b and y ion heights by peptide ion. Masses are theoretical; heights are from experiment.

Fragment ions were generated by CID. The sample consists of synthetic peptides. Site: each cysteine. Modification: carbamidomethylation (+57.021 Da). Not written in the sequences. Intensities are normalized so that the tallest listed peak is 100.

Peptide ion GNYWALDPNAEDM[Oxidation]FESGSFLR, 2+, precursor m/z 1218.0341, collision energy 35
521.21 2 b4
579.32 2 y5
592.25 3 b5
602.77 1 y10²⁺
666.36 7 y6
705.34 8 b6
795.40 5 y7
808.36 2 y14²⁺
820.36 8 b7
922.41 1 y16²⁺
942.47 4 y8
957.93 3 y17²⁺
1031.46 2 b9
1050.97 11 y18²⁺
1089.50 6 y9
1102.50 4 b10
1132.50 6 y19²⁺
1189.52 2 y20²⁺
1204.53 7 y10
1231.54 2 b11
1333.57 8 y11
1346.56 1 b12
1404.61 5 y12
1493.60 2 b13
1518.65 3 y13
1615.71 100 y14
1640.67 2 b14
1730.73 37 y15
1769.71 3 b15
1843.82 11 y16
1914.85 8 y17

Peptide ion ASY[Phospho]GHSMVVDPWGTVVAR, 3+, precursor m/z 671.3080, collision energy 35
246.16 3 y2
342.11 2 b6²⁺
345.22 10 y3
394.72 3 y7²⁺
402.11 1 b3
407.63 5 b7²⁺
443.25 100 y8²⁺
444.29 63 y4
457.17 15 b8²⁺
459.13 3 b4
500.76 49 y9²⁺
506.70 27 b9²⁺
545.34 18 y5
550.30 17 y10²⁺
564.22 100 b10²⁺
596.19 28 b5
599.83 15 y11²⁺
602.36 56 y6
612.74 16 b11²⁺
665.35 13 y12²⁺
683.22 2 b6
705.78 31 b12²⁺
708.87 5 y13²⁺
734.29 20 b13²⁺
777.40 3 y14²⁺
784.82 6 b14²⁺
788.44 18 y7
805.91 4 y15²⁺
814.26 10 b7
834.35 12 b15²⁺
883.88 17 b16²⁺
885.49 54 y8
913.33 12 b8
919.40 4 b17²⁺
927.42 6 y16²⁺
970.94 3 y17²⁺
1000.52 21 y9
1012.40 31 b9
1099.59 6 y10
1127.42 55 b10

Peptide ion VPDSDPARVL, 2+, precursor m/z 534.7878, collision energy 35
197.13 2 b2
312.16 3 b3
387.27 2 y3
399.19 2 b4
419.71 7 b8²⁺
436.73 1 y8²⁺
458.31 1 y4
469.24 10 b9²⁺
485.25 100 y9²⁺
514.21 27 b5
555.36 44 y5
670.39 6 y6
757.42 7 y7
838.41 2 b8
872.45 14 y8
969.50 4 y9

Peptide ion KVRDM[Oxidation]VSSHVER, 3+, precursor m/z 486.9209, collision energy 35
175.12 7 y1
270.65 12 y4²⁺
304.16 6 y2
314.16 5 y5²⁺
323.67 2 b5²⁺
357.68 14 y6²⁺
373.20 9 b6²⁺
384.27 4 b3
403.23 17 y3
407.21 2 y7²⁺
416.72 12 b7²⁺
460.24 100 b8²⁺
480.73 22 y8²⁺
499.30 11 b4
528.77 6 b9²⁺
538.25 4 y9²⁺
540.29 15 y4
578.30 7 b10²⁺
616.30 7 y10²⁺
627.32 16 y5
642.82 17 b11²⁺
665.83 15 y11²⁺
714.35 11 y6
832.43 2 b7

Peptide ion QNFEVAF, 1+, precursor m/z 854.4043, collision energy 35
336.19 1 y3
390.18 7 b3
465.23 1 y4
519.22 27 b4
612.30 8 y5
618.29 100 b5
689.33 93 b6
726.35 1 y6

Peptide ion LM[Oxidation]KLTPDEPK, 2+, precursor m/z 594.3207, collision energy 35
244.17 21 y2
261.13 8 b2
343.67 1 y6²⁺
373.21 6 y3
389.22 9 b3
464.26 13 y8²⁺
472.74 1 b8²⁺
488.24 2 y4
502.31 16 b4
521.27 4 b9²⁺
537.78 12 y9²⁺
585.29 100 y5
603.35 7 b5
686.34 29 y6
799.42 31 y7
815.43 16 b7
927.51 37 y8
944.48 20 b8
1041.53 3 b9